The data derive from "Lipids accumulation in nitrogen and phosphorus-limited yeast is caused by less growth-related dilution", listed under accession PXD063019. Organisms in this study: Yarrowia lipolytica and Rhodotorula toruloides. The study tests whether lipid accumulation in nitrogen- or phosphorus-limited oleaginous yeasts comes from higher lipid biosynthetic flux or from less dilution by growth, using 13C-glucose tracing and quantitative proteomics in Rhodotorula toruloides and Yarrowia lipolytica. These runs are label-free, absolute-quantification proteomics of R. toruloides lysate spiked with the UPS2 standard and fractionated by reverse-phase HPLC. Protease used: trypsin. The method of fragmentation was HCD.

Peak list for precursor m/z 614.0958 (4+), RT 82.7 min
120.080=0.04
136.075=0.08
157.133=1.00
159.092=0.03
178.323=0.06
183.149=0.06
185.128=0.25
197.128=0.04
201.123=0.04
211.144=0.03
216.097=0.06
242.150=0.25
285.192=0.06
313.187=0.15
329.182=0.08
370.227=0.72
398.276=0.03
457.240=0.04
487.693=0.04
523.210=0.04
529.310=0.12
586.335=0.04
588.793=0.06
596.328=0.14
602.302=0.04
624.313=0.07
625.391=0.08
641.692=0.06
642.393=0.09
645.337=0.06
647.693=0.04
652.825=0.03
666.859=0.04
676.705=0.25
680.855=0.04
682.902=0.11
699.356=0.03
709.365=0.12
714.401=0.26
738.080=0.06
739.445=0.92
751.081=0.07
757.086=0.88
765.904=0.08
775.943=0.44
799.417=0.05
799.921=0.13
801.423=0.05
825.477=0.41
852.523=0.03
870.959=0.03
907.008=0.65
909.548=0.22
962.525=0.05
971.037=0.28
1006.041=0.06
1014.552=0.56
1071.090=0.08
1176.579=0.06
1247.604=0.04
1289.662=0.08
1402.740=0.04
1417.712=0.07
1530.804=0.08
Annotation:
529.310: y4
642.393: y5 +I
739.445: y6 +P
370.227: y6++
852.523: y7 +L
909.548: y8 +G
625.391: y11++ +RAL
682.902: y12++ +D
775.943: y13++ +W
825.477: y14++ +V
907.008: y15++ +Y
971.037: y16++ +Q
647.693: y16+++
1014.552: y17++ +S
676.705: y17+++
1071.090: y18++ +L
714.401: y18+++
738.080: y19+++ +A
757.086: y20+++ +G
185.128: b2 +AI
242.150: b3 +G
313.187: b4 +A
680.855: b12++
801.423: b15++ +ALG
962.525: y16-NH3++
1006.041: y17-NH3++
157.133: a2
285.192: a4
183.149: LP-CO internal
201.123: LS internal
211.144: LP internal
216.097: SQ internal
329.182: LSQ internal
136.075: imm(Y)
159.092: imm(W)
Match: AIGALSQYVWDRALGLPIERPK (prob. 0.99)
PTMs: none; Precursor error: -2.0 ppm; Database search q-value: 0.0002